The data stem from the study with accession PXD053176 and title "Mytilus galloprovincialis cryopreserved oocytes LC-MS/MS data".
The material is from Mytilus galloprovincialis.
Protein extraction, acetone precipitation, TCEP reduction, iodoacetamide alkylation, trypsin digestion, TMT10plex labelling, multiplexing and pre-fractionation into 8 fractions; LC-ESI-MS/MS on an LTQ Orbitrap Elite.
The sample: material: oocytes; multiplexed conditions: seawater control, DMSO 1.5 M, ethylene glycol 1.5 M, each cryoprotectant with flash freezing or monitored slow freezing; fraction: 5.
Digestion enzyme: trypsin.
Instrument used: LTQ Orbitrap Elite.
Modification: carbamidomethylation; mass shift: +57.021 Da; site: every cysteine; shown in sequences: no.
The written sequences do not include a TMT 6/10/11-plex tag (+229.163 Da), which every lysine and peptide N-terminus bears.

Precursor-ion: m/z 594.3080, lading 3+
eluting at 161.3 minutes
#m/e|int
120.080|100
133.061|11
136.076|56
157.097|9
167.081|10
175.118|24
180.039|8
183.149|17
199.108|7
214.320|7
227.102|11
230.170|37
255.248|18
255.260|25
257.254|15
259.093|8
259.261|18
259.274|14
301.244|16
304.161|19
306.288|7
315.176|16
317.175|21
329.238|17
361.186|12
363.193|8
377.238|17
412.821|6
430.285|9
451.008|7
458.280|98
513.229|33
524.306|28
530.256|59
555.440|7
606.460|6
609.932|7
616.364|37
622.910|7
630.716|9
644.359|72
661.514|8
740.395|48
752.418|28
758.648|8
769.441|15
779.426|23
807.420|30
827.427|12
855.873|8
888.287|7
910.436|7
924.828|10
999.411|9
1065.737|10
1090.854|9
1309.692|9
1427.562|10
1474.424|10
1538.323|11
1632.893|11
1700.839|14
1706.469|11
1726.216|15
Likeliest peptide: VEWYFSPLPEER
Match probability: 0.99
Monoisotopic mass: 1779.9035 Da
Error: -0.7 ppm
Share of listed intensity explained: 58%
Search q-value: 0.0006
From protein: 3-hydroxyisobutyryl-CoA hydrolase, mitochondrial (MGAL_10B003007, A0A8B6DLS0)
Location: 375-386
Residues the ladder does not order: P7-L8, P9-E10
Explained peaks: 120.08 is imm(F), 136.08 is imm(Y), 175.12 is y1, 199.11 is internal PE-CO, 227.10 is internal PE, 230.17 is intact tag, 259.09 is internal EE, 301.24 is a1, 304.16 is y2, 329.24 is b1, 430.29 is a2, 458.28 is b2, 513.23 is y4-NH3, 530.26 is y4, 616.36 is a3, 644.36 is b3, 740.40 is y6, 779.43 is a4, 807.42 is b4, 827.43 is y7